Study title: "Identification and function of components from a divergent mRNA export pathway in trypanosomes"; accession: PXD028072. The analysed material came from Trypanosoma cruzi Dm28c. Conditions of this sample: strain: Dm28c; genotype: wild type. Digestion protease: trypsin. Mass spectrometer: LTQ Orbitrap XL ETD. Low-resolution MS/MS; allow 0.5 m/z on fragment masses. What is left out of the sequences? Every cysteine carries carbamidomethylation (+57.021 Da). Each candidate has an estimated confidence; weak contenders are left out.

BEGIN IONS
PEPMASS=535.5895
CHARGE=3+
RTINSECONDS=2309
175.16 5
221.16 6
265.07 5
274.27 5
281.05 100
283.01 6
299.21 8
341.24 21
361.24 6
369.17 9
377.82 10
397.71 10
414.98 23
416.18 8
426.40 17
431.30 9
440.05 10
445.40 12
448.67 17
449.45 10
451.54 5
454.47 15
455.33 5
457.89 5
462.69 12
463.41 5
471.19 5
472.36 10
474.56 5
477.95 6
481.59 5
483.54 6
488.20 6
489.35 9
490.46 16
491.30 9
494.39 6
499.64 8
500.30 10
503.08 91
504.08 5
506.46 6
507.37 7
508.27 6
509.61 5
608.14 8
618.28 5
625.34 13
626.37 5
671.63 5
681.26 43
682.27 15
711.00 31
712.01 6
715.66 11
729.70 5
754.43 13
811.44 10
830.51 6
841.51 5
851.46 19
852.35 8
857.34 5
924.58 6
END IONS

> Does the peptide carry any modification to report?
No.

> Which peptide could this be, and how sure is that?
GPKDNLEGLCCSVR
Confidence: almost certain

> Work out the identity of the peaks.
y1 175.16 | y2 274.27 | y3 361.24 | y5 681.26 | y5^2 341.24 | y7 851.46 | y7^2 426.40 | b6 625.34 | b7 754.43 | b7^2 377.82 | b8 811.44 | b9 924.58 | b9^2 462.69 | b7-NH3^2 or b7-H2O^2 369.17 | b6 13C 626.37 | y5 13C 682.27 | y7 13C 852.35

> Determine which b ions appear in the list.
b6, b7, b8 and b9.

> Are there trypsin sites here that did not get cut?
Count: 1. Location: after K3.

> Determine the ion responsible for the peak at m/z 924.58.
m/z 924.58 represents b9, namely the first 9 residues (GPKDNLEGL), charge 1+.

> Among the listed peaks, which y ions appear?
y1, y2, y3, y5 and y7.